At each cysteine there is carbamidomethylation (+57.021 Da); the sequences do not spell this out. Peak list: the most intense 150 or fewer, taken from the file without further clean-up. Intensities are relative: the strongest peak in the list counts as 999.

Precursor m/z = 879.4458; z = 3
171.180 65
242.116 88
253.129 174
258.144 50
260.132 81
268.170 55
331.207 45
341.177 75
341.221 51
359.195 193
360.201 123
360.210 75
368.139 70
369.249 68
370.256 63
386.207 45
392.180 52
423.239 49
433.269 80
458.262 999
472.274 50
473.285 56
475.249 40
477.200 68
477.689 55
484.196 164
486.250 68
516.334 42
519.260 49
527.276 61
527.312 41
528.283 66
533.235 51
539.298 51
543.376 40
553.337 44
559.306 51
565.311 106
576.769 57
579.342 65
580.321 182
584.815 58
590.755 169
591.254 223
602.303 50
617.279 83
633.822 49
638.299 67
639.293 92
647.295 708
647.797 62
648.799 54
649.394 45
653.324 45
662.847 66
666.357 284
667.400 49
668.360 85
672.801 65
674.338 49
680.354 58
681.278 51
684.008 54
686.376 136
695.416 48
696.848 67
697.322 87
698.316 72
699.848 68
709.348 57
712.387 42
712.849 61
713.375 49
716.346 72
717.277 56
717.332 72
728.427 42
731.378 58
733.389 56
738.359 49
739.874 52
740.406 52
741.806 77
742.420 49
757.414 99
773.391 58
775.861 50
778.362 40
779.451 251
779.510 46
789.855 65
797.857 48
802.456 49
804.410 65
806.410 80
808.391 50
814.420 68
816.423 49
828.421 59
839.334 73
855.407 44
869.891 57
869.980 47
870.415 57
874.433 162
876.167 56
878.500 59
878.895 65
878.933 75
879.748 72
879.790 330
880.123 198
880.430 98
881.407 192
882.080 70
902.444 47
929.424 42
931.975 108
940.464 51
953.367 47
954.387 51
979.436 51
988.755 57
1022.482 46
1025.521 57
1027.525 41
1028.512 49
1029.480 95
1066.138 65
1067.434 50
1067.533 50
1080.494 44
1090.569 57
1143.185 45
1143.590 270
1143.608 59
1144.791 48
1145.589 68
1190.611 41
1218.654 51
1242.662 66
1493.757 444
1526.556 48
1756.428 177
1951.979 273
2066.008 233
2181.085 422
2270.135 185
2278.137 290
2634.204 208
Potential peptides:
* TTGVVLDAGDGVTHAVPIYEGFAIPH [0.90]
Mass error: -4.8 ppm | Bond coverage: 9 of 25 | Precursor neutral mass: 2635.316 Da | Termini: one end was not made by the enzyme | Residues the ladder does not order: T1-V4, D10-A15, P17-I24, P25-H26
Fragment matches:
- 242.116: b3-18
- 253.129: y2
- 258.144: internal TGV
- 341.177: b4-18
- 359.195: b4
- 369.249: internal GVVL
- 458.262: b5
- 553.337: b6-18
- 653.324: b14-18(2+)
- 668.360: b7-18
- 686.376: b7
- 757.414: b8
- 814.420: b9
- 940.464: y18(2+)
- 1028.512: y9-18
- 1067.533: b12-18
- 1143.590: y10
- 1242.662: y11
- 1493.757: b16
- 2066.008: y20
- 2278.137: y22

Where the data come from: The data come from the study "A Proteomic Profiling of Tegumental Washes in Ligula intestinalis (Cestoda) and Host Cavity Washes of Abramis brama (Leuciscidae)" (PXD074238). Conditions of this sample: extract: PBS wash with protease inhibitors. The protease used was trypsin. Measured on timsTOF Pro.